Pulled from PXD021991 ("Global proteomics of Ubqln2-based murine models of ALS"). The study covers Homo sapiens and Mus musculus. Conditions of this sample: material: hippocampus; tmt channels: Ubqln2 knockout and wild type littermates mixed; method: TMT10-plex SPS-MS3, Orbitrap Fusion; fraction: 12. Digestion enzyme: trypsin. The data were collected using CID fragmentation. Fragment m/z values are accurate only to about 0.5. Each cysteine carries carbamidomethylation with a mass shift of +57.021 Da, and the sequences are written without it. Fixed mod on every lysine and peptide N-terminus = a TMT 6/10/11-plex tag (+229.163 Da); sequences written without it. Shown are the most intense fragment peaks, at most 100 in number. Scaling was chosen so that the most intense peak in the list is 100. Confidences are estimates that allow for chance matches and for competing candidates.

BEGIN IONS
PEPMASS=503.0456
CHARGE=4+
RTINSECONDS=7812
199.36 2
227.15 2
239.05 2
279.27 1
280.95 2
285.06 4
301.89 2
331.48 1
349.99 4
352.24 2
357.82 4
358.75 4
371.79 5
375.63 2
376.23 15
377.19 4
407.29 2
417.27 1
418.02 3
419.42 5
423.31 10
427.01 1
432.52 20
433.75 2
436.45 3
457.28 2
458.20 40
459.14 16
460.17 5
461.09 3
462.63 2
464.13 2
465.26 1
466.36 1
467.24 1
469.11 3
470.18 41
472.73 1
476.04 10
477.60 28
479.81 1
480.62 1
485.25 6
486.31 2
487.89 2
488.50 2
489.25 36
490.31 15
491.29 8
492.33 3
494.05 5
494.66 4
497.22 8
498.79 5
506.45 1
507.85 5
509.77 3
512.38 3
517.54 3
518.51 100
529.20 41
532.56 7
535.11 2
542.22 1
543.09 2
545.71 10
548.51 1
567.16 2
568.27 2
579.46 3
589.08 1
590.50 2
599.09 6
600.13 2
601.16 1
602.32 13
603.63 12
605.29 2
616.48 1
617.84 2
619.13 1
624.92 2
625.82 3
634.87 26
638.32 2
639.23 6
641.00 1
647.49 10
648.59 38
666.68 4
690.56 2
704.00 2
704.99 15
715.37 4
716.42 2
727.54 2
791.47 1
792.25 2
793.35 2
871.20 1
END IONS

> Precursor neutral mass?
Using (m/z − 1.00728) × 4, the mass is 2008.153 Da.

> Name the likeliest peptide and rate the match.
LDFHAQDTHLILK, 0.99

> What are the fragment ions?
y1 (376.23), y1 13C (377.19), y9^3 (423.31), b9^3 (432.52), b2 (458.20), b2 13C (459.14), b10^3 (470.18), y6^2 (477.60), y2 (489.25), y2 13C (490.31), b7^2 (529.20), y3 (602.32), b3 (605.29), y9^2 (634.87), y4 (715.37), y4 13C (716.42)